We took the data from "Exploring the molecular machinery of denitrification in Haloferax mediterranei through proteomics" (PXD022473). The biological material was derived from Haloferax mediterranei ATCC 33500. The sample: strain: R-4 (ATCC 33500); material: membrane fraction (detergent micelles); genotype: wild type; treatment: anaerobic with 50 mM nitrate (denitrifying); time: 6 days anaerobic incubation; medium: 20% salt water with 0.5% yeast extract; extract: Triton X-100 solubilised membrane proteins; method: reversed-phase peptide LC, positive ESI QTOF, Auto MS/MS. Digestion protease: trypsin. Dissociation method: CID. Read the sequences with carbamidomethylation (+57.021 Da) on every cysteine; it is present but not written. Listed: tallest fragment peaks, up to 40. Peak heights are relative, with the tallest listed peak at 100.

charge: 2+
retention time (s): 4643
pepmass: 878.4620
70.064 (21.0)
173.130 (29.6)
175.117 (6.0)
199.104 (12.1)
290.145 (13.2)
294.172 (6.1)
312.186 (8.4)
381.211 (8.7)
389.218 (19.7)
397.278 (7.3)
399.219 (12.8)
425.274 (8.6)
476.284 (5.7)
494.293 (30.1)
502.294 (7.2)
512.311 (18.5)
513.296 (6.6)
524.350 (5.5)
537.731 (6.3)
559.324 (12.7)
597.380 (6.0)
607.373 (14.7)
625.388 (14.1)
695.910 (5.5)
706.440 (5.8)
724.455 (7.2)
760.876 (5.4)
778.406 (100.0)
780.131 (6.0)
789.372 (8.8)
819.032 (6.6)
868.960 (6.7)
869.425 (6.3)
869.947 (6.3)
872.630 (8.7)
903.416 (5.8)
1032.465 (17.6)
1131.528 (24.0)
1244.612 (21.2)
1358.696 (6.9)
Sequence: SLPTLIVENDDGIVDR [0.99]
Modified residues: none | Elemental formula: C75H126N20O28 | Calculated mass: 1754.9050 Da | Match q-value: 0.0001 | Protein: Thioredoxin (trxA_1, I3R1M9) | Protein positions: 54-69 | Species: Haloferax mediterranei | Observed mass: 1754.909 Da | Order not shown by the fragments: S1-L2, P3-T4
Ion assignments: 778.41 = y14 2+; 494.29 = b5-H2O; 173.13 = a2; 1131.53 = y10; 1244.61 = y11; 70.06 = imm. P; 389.22 = y3; 512.31 = b5; 1032.47 = y9; 607.37 = b6-H2O; 625.39 = b6; 290.15 = y2; 399.22 = b4; 559.32 = y5; 789.37 = y7; 381.21 = b4-H2O; 425.27 = internal LPTL; 724.46 = b7; 502.29 = y4; 869.95 = precursor-NH3 2+; 175.12 = y1; 903.42 = y8; 706.44 = b7-H2O